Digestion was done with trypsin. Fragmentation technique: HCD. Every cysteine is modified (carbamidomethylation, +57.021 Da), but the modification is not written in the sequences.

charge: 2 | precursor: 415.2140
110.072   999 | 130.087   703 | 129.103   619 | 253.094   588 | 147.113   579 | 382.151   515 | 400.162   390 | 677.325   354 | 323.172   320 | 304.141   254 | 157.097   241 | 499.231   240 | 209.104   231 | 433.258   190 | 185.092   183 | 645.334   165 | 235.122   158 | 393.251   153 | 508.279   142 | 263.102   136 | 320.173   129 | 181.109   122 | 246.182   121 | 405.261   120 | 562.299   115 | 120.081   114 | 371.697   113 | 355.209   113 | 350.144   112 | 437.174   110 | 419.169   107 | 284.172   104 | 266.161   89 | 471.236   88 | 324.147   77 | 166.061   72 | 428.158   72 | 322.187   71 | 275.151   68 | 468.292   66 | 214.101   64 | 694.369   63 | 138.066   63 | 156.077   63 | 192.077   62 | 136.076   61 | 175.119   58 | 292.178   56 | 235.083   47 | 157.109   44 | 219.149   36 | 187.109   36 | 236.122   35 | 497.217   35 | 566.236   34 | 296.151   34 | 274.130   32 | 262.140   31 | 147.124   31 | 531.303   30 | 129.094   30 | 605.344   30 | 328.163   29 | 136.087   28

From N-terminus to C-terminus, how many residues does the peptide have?
Residue count: 7.

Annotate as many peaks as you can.
* 147.113 = y1 +K
* 246.182 = y2 +V
* 393.251 = y3 +F
* 508.279 = y4 +D
* 645.334 = y5 +H
* 323.172 = y5 2+
* 371.697 = y6 2+ +P
* 185.092 = b2 +SP
* 437.174 = b4 +HD
* 129.103 = y1-H2O
* 130.087 = y1-NH3
* 304.141 = b3-H2O
* 419.169 = b4-H2O
* 566.236 = b5-H2O
* 157.097 = a2
* 235.122 = internal PH
* 253.094 = internal HD
* 263.102 = internal DF
* 350.144 = internal PHD
* 400.162 = internal HDF
* 497.217 = internal PHDF
* 499.231 = internal HDFV
* 110.072 = imm H
* 120.081 = imm F

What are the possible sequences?
- SPHDFVK (confidence 0.99)